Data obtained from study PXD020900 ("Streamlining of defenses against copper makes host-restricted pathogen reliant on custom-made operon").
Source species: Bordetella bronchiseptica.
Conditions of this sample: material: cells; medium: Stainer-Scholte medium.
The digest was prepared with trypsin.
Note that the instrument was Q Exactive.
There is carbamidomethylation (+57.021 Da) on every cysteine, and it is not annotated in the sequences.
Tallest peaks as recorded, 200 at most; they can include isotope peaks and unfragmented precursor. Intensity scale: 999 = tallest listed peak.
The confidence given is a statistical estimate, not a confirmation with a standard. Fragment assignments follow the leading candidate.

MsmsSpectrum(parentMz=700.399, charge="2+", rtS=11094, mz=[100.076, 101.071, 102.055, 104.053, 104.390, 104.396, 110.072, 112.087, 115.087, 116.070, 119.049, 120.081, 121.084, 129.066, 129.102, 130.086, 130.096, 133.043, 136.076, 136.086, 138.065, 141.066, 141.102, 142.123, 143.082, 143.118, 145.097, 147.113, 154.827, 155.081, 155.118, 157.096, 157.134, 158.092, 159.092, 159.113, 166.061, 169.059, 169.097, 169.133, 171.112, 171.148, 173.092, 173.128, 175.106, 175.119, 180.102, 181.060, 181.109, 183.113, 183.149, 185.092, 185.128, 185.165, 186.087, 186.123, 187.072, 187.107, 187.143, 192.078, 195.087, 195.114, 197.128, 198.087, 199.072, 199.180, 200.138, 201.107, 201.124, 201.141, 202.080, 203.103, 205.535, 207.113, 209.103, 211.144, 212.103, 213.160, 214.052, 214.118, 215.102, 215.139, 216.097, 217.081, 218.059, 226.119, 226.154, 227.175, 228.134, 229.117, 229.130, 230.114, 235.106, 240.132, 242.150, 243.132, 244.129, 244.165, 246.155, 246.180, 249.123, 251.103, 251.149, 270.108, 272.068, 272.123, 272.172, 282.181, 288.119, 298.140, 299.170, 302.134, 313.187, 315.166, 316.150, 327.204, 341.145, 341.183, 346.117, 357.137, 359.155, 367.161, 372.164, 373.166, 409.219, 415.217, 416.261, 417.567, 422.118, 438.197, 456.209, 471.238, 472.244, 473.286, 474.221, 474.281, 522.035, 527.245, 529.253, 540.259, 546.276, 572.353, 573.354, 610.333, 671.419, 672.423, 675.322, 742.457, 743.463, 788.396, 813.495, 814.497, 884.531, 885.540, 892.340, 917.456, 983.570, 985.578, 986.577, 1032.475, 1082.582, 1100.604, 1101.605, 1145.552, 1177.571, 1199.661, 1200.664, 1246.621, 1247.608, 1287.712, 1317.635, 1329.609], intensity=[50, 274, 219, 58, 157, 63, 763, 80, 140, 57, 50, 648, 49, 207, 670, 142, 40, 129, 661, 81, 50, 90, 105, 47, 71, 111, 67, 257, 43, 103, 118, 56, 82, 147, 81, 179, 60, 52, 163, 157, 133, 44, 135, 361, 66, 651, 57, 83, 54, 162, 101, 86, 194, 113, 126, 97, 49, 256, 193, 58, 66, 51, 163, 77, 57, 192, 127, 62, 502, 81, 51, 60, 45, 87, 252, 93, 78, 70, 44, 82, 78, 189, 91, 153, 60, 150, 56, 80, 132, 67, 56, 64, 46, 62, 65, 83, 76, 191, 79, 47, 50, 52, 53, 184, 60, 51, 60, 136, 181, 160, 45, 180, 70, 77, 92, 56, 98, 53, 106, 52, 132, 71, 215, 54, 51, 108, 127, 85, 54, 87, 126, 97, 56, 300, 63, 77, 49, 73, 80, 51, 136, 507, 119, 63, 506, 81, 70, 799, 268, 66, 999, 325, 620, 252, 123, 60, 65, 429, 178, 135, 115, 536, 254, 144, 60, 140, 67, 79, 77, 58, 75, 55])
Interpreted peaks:
175.119: y1
246.155: y2
416.261: y4
473.286: y5
572.353: y6
671.419: y7
742.457: y8
813.495: y9
884.531: y10
985.578: y11
1100.604: y12
201.124: b2
415.217: b4
158.092: y1-NH3
229.130: y2-NH3
183.113: b2-H2O
282.181: b3-H2O
173.128: a2
214.118: internal AAA
226.119: internal TAA-H2O
228.134: internal GGI
242.150: internal AAV
244.129: internal TAA
270.108: internal DTA-H2O
288.119: internal DTA
298.140: internal VDT-H2O
299.170: internal GGIA
302.134: internal SVD
313.187: internal AAAV
315.166: internal TAAA
316.150: internal VDT
327.204: internal AVVG
359.155: internal DTAA
112.087: immonium R-NH3
573.354: y6 13C
672.423: y7 13C
743.463: y8 13C
814.497: y9 13C
885.540: y10 13C
986.577: y11 13C
1101.605: y12 13C
Shortlist:
* LSVDTAAAVVGGIAR, 0.99
Modified residues: none; Molecular formula: C60H106N18O20; Calculated monoisotopic mass: 1398.7831 Da; Bond coverage: 12 of 14; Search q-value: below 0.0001; Protein match: Phosphoribosylformylglycinamidine cyclo-ligase (purM, Q7WG60); Protein positions: 116-130; Taxon: Bordetella bronchiseptica; Precursor neutral mass: 1398.783 Da; Residues whose order the peaks leave open: L1-S2, G12-I13